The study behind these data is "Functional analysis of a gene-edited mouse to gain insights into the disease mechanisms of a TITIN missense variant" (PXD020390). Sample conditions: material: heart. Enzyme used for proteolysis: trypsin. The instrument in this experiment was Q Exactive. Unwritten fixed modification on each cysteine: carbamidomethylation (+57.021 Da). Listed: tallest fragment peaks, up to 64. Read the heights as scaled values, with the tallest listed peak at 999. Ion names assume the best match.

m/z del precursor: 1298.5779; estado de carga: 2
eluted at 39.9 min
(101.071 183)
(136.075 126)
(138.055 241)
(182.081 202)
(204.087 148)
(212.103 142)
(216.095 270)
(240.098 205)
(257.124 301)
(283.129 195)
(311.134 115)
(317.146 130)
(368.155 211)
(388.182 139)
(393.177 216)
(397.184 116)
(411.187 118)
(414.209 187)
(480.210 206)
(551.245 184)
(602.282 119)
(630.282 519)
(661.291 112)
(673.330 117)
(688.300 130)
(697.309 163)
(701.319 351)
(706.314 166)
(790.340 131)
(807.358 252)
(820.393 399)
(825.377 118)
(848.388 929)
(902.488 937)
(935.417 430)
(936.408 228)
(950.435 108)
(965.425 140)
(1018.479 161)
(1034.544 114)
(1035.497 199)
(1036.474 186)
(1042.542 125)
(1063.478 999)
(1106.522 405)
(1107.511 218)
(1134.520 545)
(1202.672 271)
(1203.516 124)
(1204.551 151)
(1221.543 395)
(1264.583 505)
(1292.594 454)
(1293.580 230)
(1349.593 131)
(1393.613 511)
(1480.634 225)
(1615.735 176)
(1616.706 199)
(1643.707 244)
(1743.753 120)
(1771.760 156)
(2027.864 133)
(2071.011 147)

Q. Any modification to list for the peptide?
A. No, none to report.

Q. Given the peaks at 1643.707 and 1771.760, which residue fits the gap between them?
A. Observed 128.053, residue mass 128.059, matched to glutamine (Q).

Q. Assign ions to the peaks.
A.
| m/z | ion |
|---|---|
| 182.081 | y1 |
| 283.129 | y2 |
| 411.187 | y3 |
| 697.309 | y6 |
| 825.377 | y7 |
| 1203.516 | y10 |
| 414.209 | b3 |
| 630.282 | b5 |
| 701.319 | b6 |
| 848.388 | b7 |
| 935.417 | b8 |
| 1063.478 | b9 |
| 1134.520 | b10 |
| 1221.543 | b11 |
| 1292.594 | b12 |
| 1393.613 | b13 |
| 1643.707 | b15 |
| 1771.760 | b16 |
| 950.435 | b17++ |
| 393.177 | y3-H2O |
| 480.210 | y4-H2O |
| 551.245 | y5-H2O |
| 807.358 | y7-H2O |
| 936.408 | y8-NH3 |
| 397.184 | b3-NH3 |
| 602.282 | b11-H2O++ |
| 673.330 | a6 |
| 820.393 | a7 |
| 1106.522 | a10 |
| 1264.583 | a12 |
| 1615.735 | a15 |
| 216.095 | internal-SQ |
| 257.124 | internal-QQ |
| 317.146 | internal-SQT |
| 388.182 | internal-ASQT |
| 101.071 | imm Q |
| 136.075 | imm Y |

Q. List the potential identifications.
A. RQESEAFSQASATSYQQQASQTY (99%)

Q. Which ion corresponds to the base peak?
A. m/z 1063.478 represents b9, namely the first 9 residues (RQESEAFSQ), charge 1+.

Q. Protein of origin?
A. Myomesin-1 (Myom1, Q62234), residues 55 to 77.